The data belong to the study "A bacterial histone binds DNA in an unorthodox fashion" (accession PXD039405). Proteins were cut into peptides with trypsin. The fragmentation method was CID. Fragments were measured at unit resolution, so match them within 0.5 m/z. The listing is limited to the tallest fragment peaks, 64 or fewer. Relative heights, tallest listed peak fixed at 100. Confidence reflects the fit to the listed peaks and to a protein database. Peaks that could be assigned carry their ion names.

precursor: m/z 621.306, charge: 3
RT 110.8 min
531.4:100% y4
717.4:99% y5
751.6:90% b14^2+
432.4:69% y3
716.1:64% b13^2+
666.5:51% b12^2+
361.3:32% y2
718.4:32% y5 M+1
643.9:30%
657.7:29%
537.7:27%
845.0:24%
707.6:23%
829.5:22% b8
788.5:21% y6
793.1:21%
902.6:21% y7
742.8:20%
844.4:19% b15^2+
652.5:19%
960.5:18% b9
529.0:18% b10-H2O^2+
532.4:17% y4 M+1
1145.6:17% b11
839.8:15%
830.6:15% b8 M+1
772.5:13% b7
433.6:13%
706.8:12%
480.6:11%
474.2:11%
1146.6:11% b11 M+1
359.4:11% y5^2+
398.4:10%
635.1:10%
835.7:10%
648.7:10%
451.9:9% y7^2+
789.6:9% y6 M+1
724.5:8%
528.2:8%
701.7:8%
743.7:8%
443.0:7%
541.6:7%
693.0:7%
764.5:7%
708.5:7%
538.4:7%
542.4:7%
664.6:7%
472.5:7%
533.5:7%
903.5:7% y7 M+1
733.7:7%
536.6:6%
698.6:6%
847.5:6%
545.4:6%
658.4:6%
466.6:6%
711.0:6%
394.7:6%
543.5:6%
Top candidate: K(+58.01)IVSDGNGMNAWVAWR, probability 0.65; alternatively other, probability 0.35